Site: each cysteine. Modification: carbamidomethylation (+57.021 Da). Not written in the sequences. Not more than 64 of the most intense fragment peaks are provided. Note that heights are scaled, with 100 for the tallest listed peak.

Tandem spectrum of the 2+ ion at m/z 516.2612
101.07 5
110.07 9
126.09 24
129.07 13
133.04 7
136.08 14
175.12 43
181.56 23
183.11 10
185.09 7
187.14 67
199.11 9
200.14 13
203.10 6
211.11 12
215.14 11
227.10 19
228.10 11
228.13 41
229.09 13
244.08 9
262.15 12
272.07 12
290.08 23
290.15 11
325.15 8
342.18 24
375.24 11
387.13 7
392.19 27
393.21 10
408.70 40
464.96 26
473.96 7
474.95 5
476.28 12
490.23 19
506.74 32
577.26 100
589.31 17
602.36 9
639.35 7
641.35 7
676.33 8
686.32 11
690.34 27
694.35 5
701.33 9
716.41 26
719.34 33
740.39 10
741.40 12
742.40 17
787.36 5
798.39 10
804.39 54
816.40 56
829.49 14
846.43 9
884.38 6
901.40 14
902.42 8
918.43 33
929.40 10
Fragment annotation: 175.12 is y1, 290.15 is y2, 490.23 is y4, 577.26 is y5, 690.34 is y6, 804.39 is y7, 918.43 is y8, 228.13 is b2, 342.18 is b3, 787.36 is y7-NH3, 901.40 is y8-NH3, 211.11 is b2-NH3, 325.15 is b3-NH3, 200.14 is a2
Best candidate: INNISAEDR
P(correct): 99%
Mods: none; Precursor error: +3.4 ppm; Share of listed intensity explained: 35%; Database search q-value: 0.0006; From protein: Transcription regulatory protein SNF2 (SNF2, P22082); Precursor neutral mass: 1030.508 Da; Order not fixed by the main ion series: A6-E7
Further peaks fit a co-eluting peptide: QCTYTTVR (2+), giving 375.24 is y3, 476.28 is y4, 639.35 is y5, 740.39 is y6

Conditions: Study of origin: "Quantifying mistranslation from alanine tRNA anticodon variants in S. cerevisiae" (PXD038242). Sample: Saccharomyces cerevisiae. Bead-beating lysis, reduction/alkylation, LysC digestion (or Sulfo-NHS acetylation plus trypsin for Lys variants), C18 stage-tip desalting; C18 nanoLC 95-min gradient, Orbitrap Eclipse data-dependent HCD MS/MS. Sample conditions: material: cells; medium: medium lacking leucine and uracil. Digestion protease: trypsin. Fragmentation was carried out by HCD, with Orbitrap Eclipse as the instrument.